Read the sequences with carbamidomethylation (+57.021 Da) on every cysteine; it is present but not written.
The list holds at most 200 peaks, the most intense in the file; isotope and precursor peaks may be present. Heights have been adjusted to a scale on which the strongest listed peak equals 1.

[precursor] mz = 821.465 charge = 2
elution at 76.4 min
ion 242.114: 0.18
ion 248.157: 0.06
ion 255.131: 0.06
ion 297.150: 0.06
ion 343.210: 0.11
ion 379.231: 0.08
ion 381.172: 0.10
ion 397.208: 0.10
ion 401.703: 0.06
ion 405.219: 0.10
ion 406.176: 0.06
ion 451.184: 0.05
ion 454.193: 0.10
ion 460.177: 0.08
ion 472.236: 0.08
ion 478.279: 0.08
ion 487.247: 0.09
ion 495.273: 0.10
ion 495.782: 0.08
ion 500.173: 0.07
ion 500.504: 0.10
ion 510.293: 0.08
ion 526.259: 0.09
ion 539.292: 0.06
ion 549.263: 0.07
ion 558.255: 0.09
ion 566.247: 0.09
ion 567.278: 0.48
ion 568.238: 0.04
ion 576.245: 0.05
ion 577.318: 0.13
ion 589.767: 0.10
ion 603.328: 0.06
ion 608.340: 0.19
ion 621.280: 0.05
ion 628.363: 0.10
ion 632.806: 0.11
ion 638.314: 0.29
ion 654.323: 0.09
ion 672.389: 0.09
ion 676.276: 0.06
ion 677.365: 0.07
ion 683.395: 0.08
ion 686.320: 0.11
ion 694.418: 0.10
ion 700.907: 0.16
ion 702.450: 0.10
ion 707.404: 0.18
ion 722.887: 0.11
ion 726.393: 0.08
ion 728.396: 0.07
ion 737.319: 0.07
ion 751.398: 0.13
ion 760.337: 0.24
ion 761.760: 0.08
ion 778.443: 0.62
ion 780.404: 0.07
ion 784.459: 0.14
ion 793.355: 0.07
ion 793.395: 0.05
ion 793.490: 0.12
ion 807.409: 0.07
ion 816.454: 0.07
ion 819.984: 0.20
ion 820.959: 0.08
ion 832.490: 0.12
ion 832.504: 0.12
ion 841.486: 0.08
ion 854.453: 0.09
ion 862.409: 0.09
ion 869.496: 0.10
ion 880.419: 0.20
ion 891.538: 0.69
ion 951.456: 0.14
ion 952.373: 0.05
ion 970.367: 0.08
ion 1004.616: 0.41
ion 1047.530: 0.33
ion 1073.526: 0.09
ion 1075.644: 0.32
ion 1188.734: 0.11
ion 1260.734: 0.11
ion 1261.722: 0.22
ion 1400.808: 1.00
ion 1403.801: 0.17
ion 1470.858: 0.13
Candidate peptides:
* [+26.0157]-SQPDLAILAVNTFVK - 80%
* another sequence or form - 20%
Observed mass: 1640.915 Da
Fragment matches:
- y5, 608.34
- y6, 707.40
- y7, 778.44
- y8, 891.54
- y9, 1004.62
- y10, 1075.64
- y11, 1188.73
- y13, 1400.81
- y13++, 700.91
- b2, 242.11
- b4, 454.19
- b5, 567.28
- b6, 638.31
- b7, 751.40
- b5-H2O, 549.26
- b6-NH3, 621.28
- internal-PDLA, 397.21
- internal-PDLAI, 510.29

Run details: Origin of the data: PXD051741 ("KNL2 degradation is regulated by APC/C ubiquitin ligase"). Origin (species): Arabidopsis thaliana. Sample conditions: extract: IgG bead affinity purification, in-gel tryptic digest. Peptides were generated by digestion with trypsin. Instrument: maXis.